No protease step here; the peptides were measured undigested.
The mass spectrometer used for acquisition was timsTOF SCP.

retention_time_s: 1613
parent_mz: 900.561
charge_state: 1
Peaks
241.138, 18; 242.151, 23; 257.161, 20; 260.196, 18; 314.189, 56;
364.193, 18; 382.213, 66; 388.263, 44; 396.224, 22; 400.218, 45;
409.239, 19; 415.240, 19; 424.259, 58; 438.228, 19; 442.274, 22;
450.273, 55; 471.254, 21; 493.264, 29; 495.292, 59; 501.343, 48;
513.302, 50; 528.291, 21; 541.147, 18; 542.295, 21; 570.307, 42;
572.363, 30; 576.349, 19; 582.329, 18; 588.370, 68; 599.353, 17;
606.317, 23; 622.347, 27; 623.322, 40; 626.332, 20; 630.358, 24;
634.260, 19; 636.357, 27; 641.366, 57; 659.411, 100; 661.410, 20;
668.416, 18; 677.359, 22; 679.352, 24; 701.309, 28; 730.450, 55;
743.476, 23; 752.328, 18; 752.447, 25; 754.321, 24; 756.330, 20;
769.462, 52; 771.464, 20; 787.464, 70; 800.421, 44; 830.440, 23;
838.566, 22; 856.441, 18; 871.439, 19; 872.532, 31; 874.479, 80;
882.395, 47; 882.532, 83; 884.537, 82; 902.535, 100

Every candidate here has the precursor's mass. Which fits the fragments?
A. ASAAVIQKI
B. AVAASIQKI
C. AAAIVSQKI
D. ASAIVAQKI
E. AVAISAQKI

AVAASIQKI (B). The b and y ion matches total 7 for A, 11 for B, 5 for C, 6 for D and 9 for E.

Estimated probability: 99%
Peak assignments: 242.151 [b_3]; 260.196 [y_2]; 382.213 [b_5-H2O]; 388.263 [y_3]; 400.218 [b_5]; 495.292 [b_6-H2O]; 501.343 [y_4]; 513.302 [b_6]; 588.370 [y_5]; 641.366 [b_7]; 659.411 [y_6]; 730.450 [y_7]; 769.462 [b_8]; 882.532 [prec-H2O]